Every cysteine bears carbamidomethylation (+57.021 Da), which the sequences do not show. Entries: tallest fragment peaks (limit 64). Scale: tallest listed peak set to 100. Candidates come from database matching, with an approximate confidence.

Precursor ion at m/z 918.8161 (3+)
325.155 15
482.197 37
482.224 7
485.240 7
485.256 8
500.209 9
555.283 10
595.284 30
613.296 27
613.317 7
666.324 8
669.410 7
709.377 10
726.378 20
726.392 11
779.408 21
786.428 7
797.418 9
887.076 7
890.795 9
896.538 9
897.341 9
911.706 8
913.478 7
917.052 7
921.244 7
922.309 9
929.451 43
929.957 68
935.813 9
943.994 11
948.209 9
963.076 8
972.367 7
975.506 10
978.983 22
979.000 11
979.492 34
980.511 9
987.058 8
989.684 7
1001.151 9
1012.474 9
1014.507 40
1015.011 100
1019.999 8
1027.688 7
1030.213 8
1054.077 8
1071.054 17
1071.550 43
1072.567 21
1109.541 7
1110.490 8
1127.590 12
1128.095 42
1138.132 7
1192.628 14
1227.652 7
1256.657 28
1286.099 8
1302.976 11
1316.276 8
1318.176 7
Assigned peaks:
482.22 → b5-18
485.26 → internal FSHL
613.32 → b6
726.39 → b7
779.41 → y13(2+)
786.43 → y6
929.96 → y16(2+)
979.49 → y17(2+)
1015.01 → y18(2+)
1071.55 → y19(2+)
1128.10 → y20(2+)
1192.63 → y21(2+)
1256.66 → y23(2+)
Peptide: EIGAELLAVSVDSQ[Deamidated]FSHLAWINTPR - likely, 70% or EIGAELLAVSVDSQFSHLAWIN[Deamidated]TPR - unlikely, 5%
Too few site-determining ions to place the modification firmly.
Measured neutral mass: 2753.426 Da

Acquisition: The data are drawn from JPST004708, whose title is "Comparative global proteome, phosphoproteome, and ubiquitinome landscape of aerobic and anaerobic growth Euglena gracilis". The origin of the sample is Euglena gracilis. Sample details: strain: NIES-48; material: cells; treatment: anaerobic (sealed, dark, no shaking, 2 days); medium: nitrogen-free modified Cramer-Myers medium pH 3.5; extract: K-epsilon-GG ubiquitin remnant peptide enrichment; method: timsTOF HT, 60 min gradient, DDA. The proteins had been digested by trypsin.